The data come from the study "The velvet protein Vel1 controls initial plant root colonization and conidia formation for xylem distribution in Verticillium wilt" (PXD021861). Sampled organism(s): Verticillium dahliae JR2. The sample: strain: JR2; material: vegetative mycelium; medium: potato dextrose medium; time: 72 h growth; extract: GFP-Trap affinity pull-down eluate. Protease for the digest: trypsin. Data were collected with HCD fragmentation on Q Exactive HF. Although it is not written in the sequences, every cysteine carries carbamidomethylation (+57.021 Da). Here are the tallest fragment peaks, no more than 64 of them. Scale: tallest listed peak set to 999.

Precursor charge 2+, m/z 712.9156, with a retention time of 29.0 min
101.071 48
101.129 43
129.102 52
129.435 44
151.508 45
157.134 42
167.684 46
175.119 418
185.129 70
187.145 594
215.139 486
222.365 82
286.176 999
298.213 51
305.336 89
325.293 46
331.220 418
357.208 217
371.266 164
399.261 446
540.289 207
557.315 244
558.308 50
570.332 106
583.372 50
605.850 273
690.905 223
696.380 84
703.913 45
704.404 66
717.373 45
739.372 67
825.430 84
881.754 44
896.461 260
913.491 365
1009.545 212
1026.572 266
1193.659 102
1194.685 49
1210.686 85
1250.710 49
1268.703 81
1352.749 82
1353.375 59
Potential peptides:
#1 TIAIIAEGVPERR, confident
Modified residues: none
Calculated mass: 1423.8147 Da
Share of listed intensity explained: 84%
Bond coverage: 8 of 12
Source protein: ATP citrate synthase (BJF96_g365, A0A2J8D2Y1)
Protein's organism: Verticillium dahliae
Measured neutral mass: 1423.817 Da
Interpreted peaks:
- 157.134: IA-CO internal
- 175.119: y1
- 185.129: IA internal
- 187.145: a2
- 215.139: b2
- 286.176: b3
- 298.213: IAI internal
- 331.220: y2
- 357.208: y6 2+
- 371.266: a4
- 399.261: b4
- 540.289: y4-NH3
- 557.315: y4
- 570.332: y10 2+
- 605.850: y11 2+
- 696.380: y6-NH3
- 703.913: prec-H2O 2+
- 704.404: prec-NH3 2+
- 825.430: y7-NH3
- 896.461: y8-NH3
- 913.491: y8
- 1009.545: y9-NH3
- 1026.572: y9
- 1193.659: y11-NH3
- 1210.686: y11
- 1250.710: b12